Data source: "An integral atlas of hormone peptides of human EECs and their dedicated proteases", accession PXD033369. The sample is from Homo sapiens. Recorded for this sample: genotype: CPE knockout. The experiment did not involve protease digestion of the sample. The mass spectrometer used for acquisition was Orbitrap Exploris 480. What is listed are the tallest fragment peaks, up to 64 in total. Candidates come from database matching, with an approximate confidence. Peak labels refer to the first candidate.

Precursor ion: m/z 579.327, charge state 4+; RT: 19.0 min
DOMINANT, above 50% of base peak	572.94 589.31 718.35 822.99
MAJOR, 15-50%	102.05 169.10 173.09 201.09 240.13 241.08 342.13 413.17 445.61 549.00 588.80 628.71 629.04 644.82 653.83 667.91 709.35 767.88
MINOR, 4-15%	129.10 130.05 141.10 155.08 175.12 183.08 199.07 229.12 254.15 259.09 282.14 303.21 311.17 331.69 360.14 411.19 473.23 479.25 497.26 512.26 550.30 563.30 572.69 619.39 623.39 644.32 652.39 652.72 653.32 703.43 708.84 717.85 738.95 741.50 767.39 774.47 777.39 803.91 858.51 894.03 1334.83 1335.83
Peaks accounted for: y(7) (741.50); y(12)++ (619.39); y(13) (1334.83); y(13)++ (667.91); y(13)+++ (445.61); y(14)++ (703.43); y(15)++ (738.95); y(16)++ (774.47); y(17)++ (822.99); y(17)+++ (549.00); y(18)++ (858.51); y(19)++ (894.03); y(20)+++ (628.71); y(21)+++ (652.39); b(1) (130.05); b(2) (259.09); b(3) (360.14); b(2)-H2O (241.08); b(3)-H2O (342.13); b(4)-H2O (413.17); a(1) (102.05); int(APA) (240.13); int(APAA) (311.17); y(20)+++ isotope (629.04); y(21)+++ isotope (652.72); y(13) isotope (1335.83)
Sequences that fit:
1. (ac)-SETAPAAPAAAPPAEKAPVKKKAA [0.99]
Modifications: acetylation on the N-terminus | Theoretical neutral mass: 2313.2692 Da | Matched intensity: 43% | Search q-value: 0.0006 | Source protein: Histone H1.2 (H1-2, P16403) | Location: 2-25 | Taxon: Homo sapiens